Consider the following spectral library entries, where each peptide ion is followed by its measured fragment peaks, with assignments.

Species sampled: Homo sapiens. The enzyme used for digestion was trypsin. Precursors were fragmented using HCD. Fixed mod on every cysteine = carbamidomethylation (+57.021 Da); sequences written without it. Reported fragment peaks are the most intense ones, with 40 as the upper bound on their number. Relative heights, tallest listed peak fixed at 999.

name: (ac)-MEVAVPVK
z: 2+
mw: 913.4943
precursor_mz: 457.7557
masses: [102.06, 104.05, 120.08, 129.10, 130.09, 133.09, 146.06, 147.11, 166.09, 169.13, 173.13, 174.06, 183.11, 185.17, 187.14, 197.13, 198.09, 199.18, 201.12, 212.04, 213.16, 215.14, 245.19, 269.16, 277.12, 297.16, 303.10, 343.23, 351.18, 371.23, 373.21, 402.17, 410.24, 442.30, 513.34, 599.38, 612.41, 698.44, 741.46, 742.45]
heights: [181, 200, 235, 89, 127, 183, 359, 280, 207, 100, 228, 331, 114, 117, 320, 91, 276, 86, 217, 166, 282, 209, 155, 90, 89, 456, 171, 999, 133, 177, 191, 86, 94, 175, 280, 210, 194, 97, 192, 96]
assignment: ["imm(E)", "imm(M)", null, "y1-H2O", "y1-NH3", null, "a1", "y1", null, "internal VP-CO", null, "b1", null, null, null, "internal VP", null, null, null, null, null, null, null, null, null, null, "b2", "y3", null, "y7^2", null, "b3", null, "y4", "y5", null, "y6", null, "y7", null]
Posterior probability: 99%

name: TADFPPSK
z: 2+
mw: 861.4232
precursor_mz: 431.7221
masses: [120.08, 126.06, 127.09, 129.10, 145.10, 147.11, 155.08, 173.09, 185.09, 187.07, 195.11, 216.13, 217.13, 234.15, 235.11, 245.13, 263.10, 270.11, 282.15, 284.01, 288.12, 300.16, 313.19, 331.20, 360.16, 361.03, 407.19, 410.24, 428.25, 429.21, 557.31, 575.32, 672.34, 673.32, 690.35, 761.38]
heights: [65, 13, 19, 51, 767, 43, 13, 324, 11, 10, 15, 17, 45, 41, 68, 46, 52, 42, 61, 15, 217, 131, 12, 214, 16, 38, 14, 76, 999, 10, 52, 325, 18, 19, 510, 173]
assignment: ["imm(F)", null, null, "y1-H2O", "a2", "y1", "b2-H2O", "b2", "internal PS", "internal AD", "internal PP", "y2-H2O", "internal FP-CO", "y2", "internal DF-CO", "internal FP", "internal DF", "b3-H2O", "internal PPS", null, "b3", null, "y3-H2O", "y3", "internal DFP", null, null, "y4-H2O", "y4", "internal FPPS", "y5-H2O", "y5", "y6-H2O", "y6-NH3", "y6", "y7"]
Posterior probability: 99%

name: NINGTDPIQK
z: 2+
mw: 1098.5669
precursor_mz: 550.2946
masses: [129.10, 130.09, 141.10, 147.11, 155.12, 183.11, 183.15, 200.14, 211.11, 211.15, 228.14, 240.14, 257.16, 258.15, 275.17, 325.15, 339.20, 342.18, 388.15, 388.26, 468.18, 485.31, 498.27, 511.22, 581.26, 598.29, 600.34, 701.39, 709.32, 726.34, 740.39, 758.41, 837.42, 838.41, 854.45, 855.42, 872.45, 978.50, 995.52, 996.51]
heights: [10, 13, 60, 49, 114, 132, 41, 999, 25, 24, 204, 26, 53, 79, 94, 13, 77, 26, 29, 13, 14, 526, 16, 22, 12, 25, 51, 37, 12, 27, 11, 171, 26, 11, 28, 135, 643, 11, 105, 54]
assignment: ["y1-H2O", "y1-NH3", null, "y1", null, null, "internal PI-CO", "a2", "b2-NH3", "internal PI", "b2", null, "y2-H2O", "y2-NH3", "y2", "b3-NH3", "internal PIQ", "b3", "internal NGTD", "y3", null, "y4", null, null, null, null, "y5", "y6", null, null, "y7-H2O", "y7", null, null, "y8-H2O", "y8-NH3", "y8", null, null, null]
Posterior probability: 99%